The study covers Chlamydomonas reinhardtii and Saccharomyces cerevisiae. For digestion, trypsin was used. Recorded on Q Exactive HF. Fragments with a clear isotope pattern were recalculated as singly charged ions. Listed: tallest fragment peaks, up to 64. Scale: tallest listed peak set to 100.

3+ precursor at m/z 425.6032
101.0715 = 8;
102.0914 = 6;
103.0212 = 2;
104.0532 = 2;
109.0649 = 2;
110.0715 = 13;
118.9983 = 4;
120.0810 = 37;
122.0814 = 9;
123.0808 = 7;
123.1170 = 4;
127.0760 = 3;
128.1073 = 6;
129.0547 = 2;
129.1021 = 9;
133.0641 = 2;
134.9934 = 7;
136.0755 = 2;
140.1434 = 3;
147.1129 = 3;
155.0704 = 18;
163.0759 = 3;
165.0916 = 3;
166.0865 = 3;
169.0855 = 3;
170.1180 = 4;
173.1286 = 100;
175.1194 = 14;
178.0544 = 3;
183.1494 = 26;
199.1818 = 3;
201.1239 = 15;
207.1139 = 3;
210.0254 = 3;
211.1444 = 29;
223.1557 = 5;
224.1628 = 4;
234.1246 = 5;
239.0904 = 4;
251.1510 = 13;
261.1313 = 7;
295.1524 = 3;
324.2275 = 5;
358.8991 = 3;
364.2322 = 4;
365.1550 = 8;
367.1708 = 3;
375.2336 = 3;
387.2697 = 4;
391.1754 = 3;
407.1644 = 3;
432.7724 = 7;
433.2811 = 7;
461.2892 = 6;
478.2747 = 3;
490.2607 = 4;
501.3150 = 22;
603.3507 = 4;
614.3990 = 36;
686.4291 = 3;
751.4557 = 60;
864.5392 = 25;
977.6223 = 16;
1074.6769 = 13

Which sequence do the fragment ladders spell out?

For precursor m/z 425.6032 and charge 3+: neutral mass 1273.788 Da.

y ions, from the C-terminus, starting at water plus a proton (19.018):
y1 175.1194: +156.1016 = R
y3 387.2697: +212.1503 = perhaps L/I + V (order unknown)
y4 501.3150: +114.0453 = N
y5 614.3990: +113.0840 = L/I
y6 751.4557: +137.0567 = H
y7 864.5392: +113.0835 = L/I
y8 977.6223: +113.0831 = L/I
y9 1074.6769: +97.0546 = P
Step from the final y ion to the whole peptide (MH+): 200.12 = perhaps L/I + S, or T + V (order unknown)

Sequence with mass gaps: <200.12>PLLHLN<212.1503>R. Any L could be I.

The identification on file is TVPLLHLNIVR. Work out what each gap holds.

200.12 = TV (calculated 200.116)
212.1503 = IV (calculated 212.152)
Peptide mass: 1273.787 Da (calculated).

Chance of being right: 0.99
Ion assignments:
110.0715 imm H
173.1286 a2
175.1194 y1
183.1494 internal-PL-CO
201.1239 b2
211.1444 internal-PL
223.1557 internal-LH-CO
251.1510 internal-LH
324.2275 internal-PLL
358.8991 y9 3+
364.2322 internal-LLH
387.2697 y3
432.7724 y7 2+
461.2892 internal-PLLH
478.2747 internal-LHLN
501.3150 y4
614.3990 y5
751.4557 y6
864.5392 y7
977.6223 y8
1074.6769 y9